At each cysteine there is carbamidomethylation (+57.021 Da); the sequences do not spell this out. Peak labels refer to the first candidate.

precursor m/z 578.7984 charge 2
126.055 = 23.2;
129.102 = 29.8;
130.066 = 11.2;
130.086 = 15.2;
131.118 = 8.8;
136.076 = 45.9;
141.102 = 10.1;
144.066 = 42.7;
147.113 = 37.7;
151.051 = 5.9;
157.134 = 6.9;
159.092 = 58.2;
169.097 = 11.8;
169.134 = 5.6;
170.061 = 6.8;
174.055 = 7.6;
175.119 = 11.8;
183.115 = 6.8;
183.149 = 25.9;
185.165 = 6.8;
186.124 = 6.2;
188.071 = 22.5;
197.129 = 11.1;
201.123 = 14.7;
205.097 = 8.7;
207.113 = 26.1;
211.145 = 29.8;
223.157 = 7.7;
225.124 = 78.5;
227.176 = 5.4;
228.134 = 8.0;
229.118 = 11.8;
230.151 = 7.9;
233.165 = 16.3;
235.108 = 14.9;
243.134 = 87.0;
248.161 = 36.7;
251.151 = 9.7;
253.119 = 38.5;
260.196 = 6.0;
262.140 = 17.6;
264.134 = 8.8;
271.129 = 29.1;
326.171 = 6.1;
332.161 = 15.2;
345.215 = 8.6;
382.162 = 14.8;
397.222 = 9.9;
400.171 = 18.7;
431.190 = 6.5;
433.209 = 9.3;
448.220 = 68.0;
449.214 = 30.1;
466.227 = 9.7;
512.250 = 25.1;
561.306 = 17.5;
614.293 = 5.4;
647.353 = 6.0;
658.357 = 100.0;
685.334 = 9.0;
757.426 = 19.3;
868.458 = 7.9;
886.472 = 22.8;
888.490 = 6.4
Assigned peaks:
m/z 147.113: y1
m/z 262.140: y2
m/z 448.220: y3
m/z 561.306: y4
m/z 658.357: y5
m/z 757.426: y6
m/z 886.472: y7
m/z 271.129: b2
m/z 400.171: b3
m/z 129.102: y1-H2O
m/z 130.086: y1-NH3
m/z 431.190: y3-NH3
m/z 868.458: y7-H2O
m/z 253.119: b2-H2O
m/z 382.162: b3-H2O
m/z 144.066: a1
m/z 243.134: a2
m/z 169.134: internal-VP-CO
m/z 183.149: internal-PI-CO
m/z 197.129: internal-VP
m/z 201.123: internal-VE-CO
m/z 211.145: internal-PI
m/z 229.118: internal-VE
m/z 326.171: internal-EVP
m/z 397.222: internal-PIW
m/z 512.250: internal-PIWD
m/z 159.092: immonium W
Peptide: [Acetyl]-EVEVPIWDK, 0.60 or something else, 0.40

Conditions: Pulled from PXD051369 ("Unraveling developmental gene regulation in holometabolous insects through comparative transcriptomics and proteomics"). The sample was prepared from Bombyx mori. Conditions of this sample: material: whole animal; time: egg, freshly laid (white); stage: egg. Protein cleavage by trypsin. Which instrument and fragmentation? Orbitrap Exploris 480 and HCD.